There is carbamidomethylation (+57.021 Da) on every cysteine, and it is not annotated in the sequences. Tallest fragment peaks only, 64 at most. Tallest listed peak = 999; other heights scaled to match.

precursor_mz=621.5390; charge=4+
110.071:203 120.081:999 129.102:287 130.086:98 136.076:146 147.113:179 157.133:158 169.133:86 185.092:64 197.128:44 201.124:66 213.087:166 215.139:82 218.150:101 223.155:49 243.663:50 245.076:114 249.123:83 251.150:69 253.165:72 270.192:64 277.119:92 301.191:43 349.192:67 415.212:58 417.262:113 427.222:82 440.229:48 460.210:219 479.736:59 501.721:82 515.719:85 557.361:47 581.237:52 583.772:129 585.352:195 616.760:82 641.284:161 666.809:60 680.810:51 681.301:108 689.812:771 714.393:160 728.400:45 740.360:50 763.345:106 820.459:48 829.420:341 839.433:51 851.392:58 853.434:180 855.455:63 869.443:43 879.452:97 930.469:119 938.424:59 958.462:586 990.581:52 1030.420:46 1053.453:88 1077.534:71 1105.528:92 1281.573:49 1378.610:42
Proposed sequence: LRFPAEDEFPDLS[Formyl]SHNNHMAK
Confidence in the match: 0.85
Other candidates: LRFPAEDEFPDLSS[Formyl]HNNHMAK (0.05)
Molecular formula: C108H159N31O35S; Theoretical neutral mass: 2482.1336 Da; Stretches of unproven order: L1-R2, P4-A5, H15-H18
Peak labels (first sequence): 110.071 = immonium H; 120.081 = immonium F; 129.102 = y1-H2O; 130.086 = y1-NH3; 147.113 = y1; 185.092 = int(PD-CO); 201.124 = y2-NH3; 213.087 = int(PD); 218.150 = y2; 245.076 = int(ED); 249.123 = int(EF-CO); 253.165 = b2-NH3; 270.192 = b2; 277.119 = int(EF); 349.192 = y3; 415.212 = b7 2+; 417.262 = b3; 460.210 = y12 3+; 479.736 = b8 2+; 583.772 = y10 2+; 585.352 = b5; 641.284 = y11 2+; 680.810 = y12-H2O 2+; 681.301 = y12-NH3 2+; 689.812 = y12 2+; 714.393 = b6; 763.345 = y13 2+; 829.420 = b7; 851.392 = y7; 930.469 = a8; 938.424 = y8; 958.462 = b8; 1053.453 = y9; 1077.534 = a9; 1105.528 = b9; 1281.573 = y11; 1378.610 = y12

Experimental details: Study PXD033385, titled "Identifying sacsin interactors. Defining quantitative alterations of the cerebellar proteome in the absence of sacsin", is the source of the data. Organisms in this study: Homo sapiens and Mus musculus. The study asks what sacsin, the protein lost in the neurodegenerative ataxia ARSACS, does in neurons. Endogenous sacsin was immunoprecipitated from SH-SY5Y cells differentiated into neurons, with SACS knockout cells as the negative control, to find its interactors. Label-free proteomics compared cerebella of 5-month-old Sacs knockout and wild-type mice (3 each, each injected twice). Conditions of this sample: strain: C57BL/6; material: cerebellum; genotype: Sacs knockout; extract: whole tissue lysate (8 M urea); method: Orbitrap Exploris 480. The protease used was trypsin. Fragment ions were generated by HCD.